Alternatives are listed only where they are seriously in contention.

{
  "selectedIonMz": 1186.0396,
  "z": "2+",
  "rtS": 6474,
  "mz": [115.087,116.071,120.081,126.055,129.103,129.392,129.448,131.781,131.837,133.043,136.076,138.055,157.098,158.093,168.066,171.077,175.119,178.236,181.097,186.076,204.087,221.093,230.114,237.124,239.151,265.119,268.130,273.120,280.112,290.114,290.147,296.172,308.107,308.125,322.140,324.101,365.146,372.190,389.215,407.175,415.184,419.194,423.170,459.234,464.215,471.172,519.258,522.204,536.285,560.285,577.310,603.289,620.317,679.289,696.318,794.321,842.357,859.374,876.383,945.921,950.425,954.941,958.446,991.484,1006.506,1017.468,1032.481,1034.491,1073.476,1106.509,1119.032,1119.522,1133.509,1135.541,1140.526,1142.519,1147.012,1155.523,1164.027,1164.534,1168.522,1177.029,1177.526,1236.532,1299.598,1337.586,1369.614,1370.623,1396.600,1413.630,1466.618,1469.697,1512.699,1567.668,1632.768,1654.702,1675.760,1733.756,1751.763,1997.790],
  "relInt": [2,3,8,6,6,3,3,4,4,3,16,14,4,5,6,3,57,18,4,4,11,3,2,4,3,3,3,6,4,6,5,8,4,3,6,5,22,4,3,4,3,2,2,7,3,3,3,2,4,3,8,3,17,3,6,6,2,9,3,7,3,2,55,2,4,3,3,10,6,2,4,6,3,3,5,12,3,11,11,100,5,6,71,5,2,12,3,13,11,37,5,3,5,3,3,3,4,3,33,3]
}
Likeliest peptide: (carb)-TYGVRPSTETYDVYC(cam)FVDR [fairly confident]
Calculated mass: 2370.0587 Da | Mass error: +2.5 ppm | Matched intensity: 61% | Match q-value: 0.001 | Protein's organism: Homo sapiens | Measured neutral mass: 2370.065 Da | Residues the ladder does not order: T1-Y2
What each peak is: immonium F at 120.081 | internal GV-CO at 129.103 | immonium C(cam) at 133.043 | immonium Y at 136.076 | internal GV at 157.098 | y1-NH3 at 158.093 | y1 at 175.119 | internal YG at 221.093 | internal TY-CO at 237.124 | internal TY at 265.119 | y2-NH3 at 273.120 | internal C(cam)F-CO at 280.112 | b2-H2O at 290.114 | y2 at 290.147 | internal C(cam)F at 308.107 | b2 at 308.125 | internal YC(cam) at 324.101 | b3 at 365.146 | y3-NH3 at 372.190 | y3 at 389.215 | internal C(cam)FV at 407.175 | internal PSTE at 415.184 | internal VYC(cam) at 423.170 | b4 at 464.215 | internal YC(cam)F at 471.172 | y4-NH3 at 519.258 | internal C(cam)FVD at 522.204 | y4 at 536.285 | b5-NH3 at 603.289 | b5 at 620.317 | y5-NH3 at 679.289 | y5 at 696.318 | y6-NH3 at 842.357 | y6 at 859.374 | y14²⁺ at 876.383 | y15-NH3²⁺ at 945.921 | y7 at 958.446 | b9-NH3 at 1017.468 | y17²⁺ at 1032.481 | b9 at 1034.491 | y8 at 1073.476 | b10 at 1135.541 | parent-H2O²⁺ at 1177.029 | parent-NH3²⁺ at 1177.526 | y9 at 1236.532 | y10 at 1337.586 | b12-NH3 at 1396.600 | b12 at 1413.630 | y11 at 1466.618 | b13 at 1512.699 | y12 at 1567.668 | y13 at 1654.702 | b14 at 1675.760 | y14-H2O at 1733.756 | y14 at 1751.763

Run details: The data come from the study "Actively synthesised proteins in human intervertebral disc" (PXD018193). The specimen is from Homo sapiens. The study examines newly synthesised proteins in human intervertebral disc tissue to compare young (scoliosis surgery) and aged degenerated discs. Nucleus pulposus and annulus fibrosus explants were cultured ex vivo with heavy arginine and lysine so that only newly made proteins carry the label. Recorded for this sample: material: nucleus pulposus; treatment: ex vivo explant culture with heavy arginine and lysine in hypoxia (1% oxygen); time: 7 days; medium: arginine- and lysine-free alpha-MEM with 10% dialysed FBS, Arg6 and Lys4. The enzyme used for digestion was trypsin. Precursors were fragmented using HCD; instrument: Orbitrap Fusion Lumos.